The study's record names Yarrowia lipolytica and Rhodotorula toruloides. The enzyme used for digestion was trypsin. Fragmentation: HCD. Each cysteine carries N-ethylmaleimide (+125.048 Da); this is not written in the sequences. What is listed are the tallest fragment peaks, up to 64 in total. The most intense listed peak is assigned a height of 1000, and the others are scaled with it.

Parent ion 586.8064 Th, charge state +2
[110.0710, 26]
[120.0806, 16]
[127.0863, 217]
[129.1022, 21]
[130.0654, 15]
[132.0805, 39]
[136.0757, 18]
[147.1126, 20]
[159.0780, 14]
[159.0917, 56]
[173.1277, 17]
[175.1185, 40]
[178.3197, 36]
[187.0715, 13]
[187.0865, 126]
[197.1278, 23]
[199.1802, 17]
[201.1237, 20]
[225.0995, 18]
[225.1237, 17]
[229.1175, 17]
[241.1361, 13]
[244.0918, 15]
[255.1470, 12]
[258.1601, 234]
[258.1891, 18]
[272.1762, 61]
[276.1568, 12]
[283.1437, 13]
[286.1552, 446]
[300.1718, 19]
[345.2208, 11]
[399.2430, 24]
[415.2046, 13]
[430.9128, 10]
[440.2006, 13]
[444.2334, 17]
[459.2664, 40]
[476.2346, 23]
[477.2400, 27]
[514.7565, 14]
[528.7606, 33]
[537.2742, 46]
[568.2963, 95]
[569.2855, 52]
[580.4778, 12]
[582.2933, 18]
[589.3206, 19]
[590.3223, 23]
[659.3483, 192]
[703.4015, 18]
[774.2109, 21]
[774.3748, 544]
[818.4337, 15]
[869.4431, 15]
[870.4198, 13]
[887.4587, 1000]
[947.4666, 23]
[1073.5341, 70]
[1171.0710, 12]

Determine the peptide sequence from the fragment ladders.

Precursor neutral mass is 1171.598 Da (m/z 586.8064, charge state 2+).

From a start of water plus a proton (19.018), the y ions read from the C-terminal end:
y1 175.1185: +156.1007 = R
y3 345.2208: +170.1023 = a mass that would fit A + V, or G + L/I
y4 459.2664: +114.0456 = N
y6 659.3483: +200.0819 = a mass that would fit A + E
y7 774.3748: +115.0265 = D
y8 887.4587: +113.0839 = L/I
y9 1073.5341: +186.0754 = W
Delta (MH+ - last y): 99.07 = V

b ladder (N-terminus first), start = proton (1.007):
b2 286.1552: +285.1479 = a mass that would fit E + R, or V + W
b3 399.2430: +113.0878 = L/I

Partial sequence: VWLD<gap 200.0819>N<gap 170.1023>R. Mass does not tell L from I, so L stands for either.

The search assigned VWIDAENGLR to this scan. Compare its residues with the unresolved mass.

- AE: calculated 200.080, observed 200.0819
- GL: calculated 170.106, observed 170.1023
Total: 1171.599 Da calculated, 1171.598 Da from the precursor.

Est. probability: 99%
Peak labels: 159.0780 (internal-DA-CO), 159.0917 (imm. W), 175.1185 (y1), 187.0715 (internal-DA), 201.1237 (internal-ID-CO), 229.1175 (internal-ID), 244.0918 (internal-EN), 258.1601 (a2), 272.1762 (internal-WI-CO), 286.1552 (b2), 300.1718 (internal-WI), 345.2208 (y3), 399.2430 (b3), 444.2334 (y8++), 459.2664 (y4), 528.7606 (y9-NH3++), 537.2742 (y9++), 659.3483 (y6), 774.3748 (y7), 869.4431 (y8-H2O), 870.4198 (y8-NH3), 887.4587 (y8), 1073.5341 (y9)